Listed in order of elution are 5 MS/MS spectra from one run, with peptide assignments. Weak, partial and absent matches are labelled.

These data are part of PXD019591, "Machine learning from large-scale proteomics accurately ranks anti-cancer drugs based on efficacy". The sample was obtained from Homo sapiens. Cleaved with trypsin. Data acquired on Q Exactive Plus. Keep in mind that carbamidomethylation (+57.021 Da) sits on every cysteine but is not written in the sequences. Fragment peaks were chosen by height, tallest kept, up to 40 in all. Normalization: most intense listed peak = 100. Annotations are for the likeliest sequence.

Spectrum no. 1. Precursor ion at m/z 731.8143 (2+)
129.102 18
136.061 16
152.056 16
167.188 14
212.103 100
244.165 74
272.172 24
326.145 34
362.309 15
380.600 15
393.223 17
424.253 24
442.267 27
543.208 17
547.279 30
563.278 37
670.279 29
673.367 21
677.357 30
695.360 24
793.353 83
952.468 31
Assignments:
244.165 → y2 +PK
442.267 → y4 +PT
793.353 → y7 +PSS[Phospho]
212.103 → b2 +PN
326.145 → b3 +N
670.279 → b7
129.102 → y1-H2O
424.253 → y4-H2O
952.468 → y10-H3PO4
Rank 1: PNNSGEAPSS[Phospho]PTPK - 75% / PNNSGEAPS[Phospho]SPTPK - 5% / PNNSGEAPSSPT[Phospho]PK - 5%
Precursor neutral mass: 1461.614 Da

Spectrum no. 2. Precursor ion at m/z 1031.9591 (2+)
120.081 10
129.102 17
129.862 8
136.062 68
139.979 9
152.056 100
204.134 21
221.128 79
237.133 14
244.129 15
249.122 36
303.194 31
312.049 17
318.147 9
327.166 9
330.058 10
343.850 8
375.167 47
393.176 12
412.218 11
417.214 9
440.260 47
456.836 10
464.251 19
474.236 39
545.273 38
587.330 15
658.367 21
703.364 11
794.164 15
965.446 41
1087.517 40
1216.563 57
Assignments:
204.134 → y2 +GK
440.260 → y4 +HV
587.330 → y5 +F
658.367 → y6 +A
249.122 → b2 +TF
393.176 → b4 +SG
965.446 → b10
129.102 → y1-H2O
1087.517 → y11-H3PO4
1216.563 → y12-H3PO4
318.147 → b3-H2O
375.167 → b4-H2O
474.236 → b5-H2O
545.273 → b6-H2O
221.128 → a2
237.133 → internal HV
244.129 → internal SGV
120.081 → imm. F
Rank 1: TFSGVASVESS[Phospho]SGEAFHVGK - 35% / TFSGVASVESSS[Phospho]GEAFHVGK - 35% / TFSGVASVES[Phospho]SSGEAFHVGK - 15%
Precursor neutral mass: 2061.904 Da

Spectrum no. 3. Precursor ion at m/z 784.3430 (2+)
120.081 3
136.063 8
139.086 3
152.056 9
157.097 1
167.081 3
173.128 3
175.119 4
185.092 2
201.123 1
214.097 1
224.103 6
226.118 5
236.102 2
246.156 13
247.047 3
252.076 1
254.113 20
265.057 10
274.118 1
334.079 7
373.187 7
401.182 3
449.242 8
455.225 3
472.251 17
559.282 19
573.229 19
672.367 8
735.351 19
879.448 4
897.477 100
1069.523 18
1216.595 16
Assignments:
175.119 → y1 +R
246.156 → y2 +A
472.251 → y4 +PE
559.282 → y5 +S
672.367 → y6 +L
897.477 → y8 +PQ
449.242 → y8(2+)
1069.523 → y10 +GD
1216.595 → y11 +F
265.057 → b2 +S[Phospho]P
455.225 → y4-NH3
167.081 → b2-H3PO4
247.047 → b2-H2O
254.113 → b3-H3PO4
334.079 → b3-H2O
401.182 → b4-H3PO4
573.229 → b6-H3PO4
735.351 → precursor-H3PO4(2+)
157.097 → internal PS-CO
173.128 → internal LS-CO
185.092 → internal PS
201.123 → internal LS
226.118 → internal PQ
120.081 → imm. F
Rank 1: S[Phospho]PSFGDPQLSPEAR - 90% / SPS[Phospho]FGDPQLSPEAR - 10%
Modified residues: phosphorylation on S1; Chemical formula: C64H99N18O26P; Precursor neutral mass: 1566.671 Da; Stretches of unproven order: S1-P2, G5-D6, P7-Q8, P11-E12

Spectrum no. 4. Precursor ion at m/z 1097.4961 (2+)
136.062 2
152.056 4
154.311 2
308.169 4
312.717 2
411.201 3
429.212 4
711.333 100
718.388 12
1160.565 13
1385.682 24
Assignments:
711.333 → y6
308.169 → b3 +LGH
718.388 → b7
1160.565 → b13-H3PO4
1385.682 → b15-H3PO4
429.212 → internal PPSF
Rank 1: LGHPEALSAGTGS[Phospho]PQPPSFTY - 40% / LGHPEALS[Phospho]AGTGSPQPPSFTY - 10% / LGHPEALSAGT[Phospho]GSPQPPSFTY - 5%
Precursor neutral mass: 2192.978 Da

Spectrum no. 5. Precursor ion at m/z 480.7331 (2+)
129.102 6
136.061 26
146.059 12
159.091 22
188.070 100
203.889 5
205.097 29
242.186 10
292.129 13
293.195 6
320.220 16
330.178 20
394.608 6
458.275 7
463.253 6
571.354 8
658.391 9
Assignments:
205.097 → y1 +W
292.129 → y2 +S
242.186 → b2 +KL
458.275 → b4-H3PO4
571.354 → b5-H3PO4
658.391 → b6-H3PO4
159.091 → imm. W
Rank 1: KLS[Phospho]FLSW - 99%
Modified residues: phosphorylation on S3; Chemical formula: C44H66N9O13P; Precursor neutral mass: 959.452 Da; Peptide ends: one end was not made by the enzyme; Stretches of unproven order: K1-L2, S3-L5